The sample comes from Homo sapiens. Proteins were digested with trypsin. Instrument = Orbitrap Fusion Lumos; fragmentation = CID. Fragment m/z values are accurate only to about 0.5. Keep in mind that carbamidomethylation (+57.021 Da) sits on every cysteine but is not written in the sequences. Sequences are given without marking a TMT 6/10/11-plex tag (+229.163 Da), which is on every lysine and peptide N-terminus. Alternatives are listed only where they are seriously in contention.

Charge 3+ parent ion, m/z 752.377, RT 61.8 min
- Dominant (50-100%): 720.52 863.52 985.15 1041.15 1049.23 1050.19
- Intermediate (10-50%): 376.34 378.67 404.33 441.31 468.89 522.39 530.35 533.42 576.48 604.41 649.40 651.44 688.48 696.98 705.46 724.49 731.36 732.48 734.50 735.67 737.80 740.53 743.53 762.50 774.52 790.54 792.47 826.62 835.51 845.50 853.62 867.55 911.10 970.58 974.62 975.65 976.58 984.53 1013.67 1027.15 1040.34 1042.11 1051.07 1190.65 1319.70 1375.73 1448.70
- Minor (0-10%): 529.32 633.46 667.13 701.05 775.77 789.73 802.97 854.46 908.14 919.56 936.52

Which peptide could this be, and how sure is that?
GPGYTSAPTEEERESFLR
Match confidence: almost certain, 99%

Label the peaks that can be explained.
- y6++, 404.33
- b3, 441.31
- y7++, 468.89
- y4, 522.39
- y8++, 533.42
- b4, 604.41
- y5-H2O, 633.46
- y5, 651.44
- y11++, 696.98
- b5, 705.46
- b6-H2O, 774.52
- y6-NH3, 790.54
- b6, 792.47
- b13++, 802.97
- y14++, 826.62
- a7, 835.51
- b7-H2O, 845.50
- b7, 863.52
- b14++, 867.55
- y15++, 908.14
- b15++, 911.10
- y7-NH3, 919.56
- y7 or y16++, 936.52
- b16-H2O++, 975.65
- b16++, 984.53
- y17++, 985.15
- b17++, 1041.15
- b10, 1190.65
- b11, 1319.70
- b12, 1448.70